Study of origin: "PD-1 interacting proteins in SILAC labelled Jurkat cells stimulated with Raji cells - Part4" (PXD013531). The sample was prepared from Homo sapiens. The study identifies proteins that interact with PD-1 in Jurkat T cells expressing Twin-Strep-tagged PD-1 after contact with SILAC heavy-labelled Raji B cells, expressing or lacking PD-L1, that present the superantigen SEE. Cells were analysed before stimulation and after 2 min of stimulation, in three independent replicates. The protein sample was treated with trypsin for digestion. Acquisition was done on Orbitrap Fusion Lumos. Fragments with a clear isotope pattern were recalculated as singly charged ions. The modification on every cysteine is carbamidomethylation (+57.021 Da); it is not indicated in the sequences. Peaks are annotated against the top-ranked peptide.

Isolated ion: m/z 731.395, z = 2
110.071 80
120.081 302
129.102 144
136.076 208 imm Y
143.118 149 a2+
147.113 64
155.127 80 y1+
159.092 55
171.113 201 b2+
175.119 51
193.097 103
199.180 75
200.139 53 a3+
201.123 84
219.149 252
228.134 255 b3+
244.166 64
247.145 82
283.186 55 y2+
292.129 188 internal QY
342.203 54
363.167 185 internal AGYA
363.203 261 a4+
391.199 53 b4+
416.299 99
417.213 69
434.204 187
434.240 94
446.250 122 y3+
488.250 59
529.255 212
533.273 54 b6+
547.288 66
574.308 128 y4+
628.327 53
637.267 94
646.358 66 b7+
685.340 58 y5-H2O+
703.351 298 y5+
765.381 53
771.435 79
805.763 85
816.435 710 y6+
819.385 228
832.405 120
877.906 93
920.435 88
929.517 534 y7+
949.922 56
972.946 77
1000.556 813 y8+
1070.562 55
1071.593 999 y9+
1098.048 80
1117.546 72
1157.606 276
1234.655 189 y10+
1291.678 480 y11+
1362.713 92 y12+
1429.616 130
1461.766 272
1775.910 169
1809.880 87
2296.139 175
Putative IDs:
1. VAGYAALLEQYQK(+8)	almost certain
Modifications: a heavy SILAC label on K13
Elemental formula: C61[13C]6H104N14[15N]2O20
Explained intensity: 58%
From protein: Alpha-soluble NSF attachment protein (NAPA, P54920)
Observed mass: 1460.775 Da